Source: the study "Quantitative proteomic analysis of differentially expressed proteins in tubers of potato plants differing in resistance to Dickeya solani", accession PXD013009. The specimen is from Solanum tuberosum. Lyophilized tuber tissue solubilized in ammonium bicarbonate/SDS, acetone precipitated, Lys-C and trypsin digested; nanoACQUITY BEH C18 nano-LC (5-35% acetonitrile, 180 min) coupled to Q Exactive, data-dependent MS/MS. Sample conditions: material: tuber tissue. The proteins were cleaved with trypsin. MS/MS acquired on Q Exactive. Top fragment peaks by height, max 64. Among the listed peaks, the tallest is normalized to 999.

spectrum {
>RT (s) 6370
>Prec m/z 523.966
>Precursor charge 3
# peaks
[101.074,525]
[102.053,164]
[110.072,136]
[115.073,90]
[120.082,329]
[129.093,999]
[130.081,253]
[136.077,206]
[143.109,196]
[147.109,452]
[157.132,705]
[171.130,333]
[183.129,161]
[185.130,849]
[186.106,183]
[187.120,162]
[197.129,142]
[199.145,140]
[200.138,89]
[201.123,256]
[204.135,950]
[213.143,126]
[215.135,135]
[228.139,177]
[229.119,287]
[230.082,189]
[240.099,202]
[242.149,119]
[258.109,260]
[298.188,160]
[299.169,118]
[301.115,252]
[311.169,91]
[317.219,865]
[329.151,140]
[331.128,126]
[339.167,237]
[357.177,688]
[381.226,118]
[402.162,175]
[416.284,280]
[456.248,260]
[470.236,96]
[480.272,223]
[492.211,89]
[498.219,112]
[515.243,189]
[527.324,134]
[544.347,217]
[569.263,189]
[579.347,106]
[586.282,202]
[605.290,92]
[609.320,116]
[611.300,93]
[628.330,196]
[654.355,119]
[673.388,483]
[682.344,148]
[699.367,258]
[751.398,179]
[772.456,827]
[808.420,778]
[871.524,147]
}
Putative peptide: IALTDNAVVEQVLGK
Confidence: 0.99
Other candidates: none found
Elemental formula: C69H120N18O23; Bond coverage: 9 of 14; Precursor neutral mass: 1568.876 Da; Residues the ladder does not order: I1-A2, L3-N6, G14-K15
Explained peaks: a2 = 157.132 | b2 = 185.130 | y2 = 204.135 | internal-DNA = 301.115 | y3 = 317.219 | internal-VEQ-H2O = 339.167 | internal-VEQ = 357.177 | internal-TDNA = 402.162 | y4 = 416.284 | internal-VVEQ = 456.248 | y5-NH3 = 527.324 | y5 = 544.347 | b6-NH3 = 611.300 | b6 = 628.330 | y6 = 673.388 | b7-NH3 = 682.344 | b7 = 699.367 | y7 = 772.456 | y8 = 871.524